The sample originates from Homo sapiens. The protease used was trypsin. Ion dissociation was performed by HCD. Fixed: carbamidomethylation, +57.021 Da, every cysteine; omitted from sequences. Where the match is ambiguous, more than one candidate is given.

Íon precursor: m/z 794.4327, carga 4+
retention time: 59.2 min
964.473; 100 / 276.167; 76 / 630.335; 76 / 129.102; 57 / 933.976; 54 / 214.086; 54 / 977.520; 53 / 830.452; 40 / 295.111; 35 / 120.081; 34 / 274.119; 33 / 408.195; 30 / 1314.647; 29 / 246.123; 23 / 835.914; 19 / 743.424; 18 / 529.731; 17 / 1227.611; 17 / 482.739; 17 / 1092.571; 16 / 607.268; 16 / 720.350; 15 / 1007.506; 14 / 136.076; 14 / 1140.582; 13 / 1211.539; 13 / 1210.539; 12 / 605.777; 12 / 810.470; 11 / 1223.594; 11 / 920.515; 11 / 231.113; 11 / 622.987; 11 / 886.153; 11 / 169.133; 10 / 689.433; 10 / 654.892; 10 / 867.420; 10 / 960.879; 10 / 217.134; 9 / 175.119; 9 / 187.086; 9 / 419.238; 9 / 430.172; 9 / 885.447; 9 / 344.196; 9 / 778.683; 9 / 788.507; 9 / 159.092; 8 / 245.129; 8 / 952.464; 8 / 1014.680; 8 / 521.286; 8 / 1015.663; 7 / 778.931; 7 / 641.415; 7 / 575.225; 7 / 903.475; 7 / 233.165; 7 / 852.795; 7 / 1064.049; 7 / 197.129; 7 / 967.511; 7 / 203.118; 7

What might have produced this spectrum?
FM(+15.99)LIVKATKLFPVGYNLMKPFLSEDTR
Chance of being right: 99%

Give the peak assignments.
y8 964.47 | y2 276.17 | y16^2 933.98 | b2 295.11 | immonium F 120.08 | b3 408.20 | y14^2 835.91 | y8^2 482.74 | y9 1092.57 | y5 607.27 | y6 720.35 | y17^2 1007.51 | immonium Y 136.08 | b2-CH4SO 231.11 | y16^3 622.99 | internal-PV-CO 169.13 | b11^2 654.89 | y7 867.42 | y25^3 960.88 | internal-FP-CO 217.13 | y1 175.12 | y15^2 885.45 | b3-CH4SO 344.20 | internal-FP 245.13 | y18^2 1064.05 | internal-PV 197.13

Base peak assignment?
m/z 964.473 is y8: the last 8 residues (PFLSEDTR), charge 1+.

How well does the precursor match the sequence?
With a calculated m/z of 794.4328, the error comes to -0.1 ppm.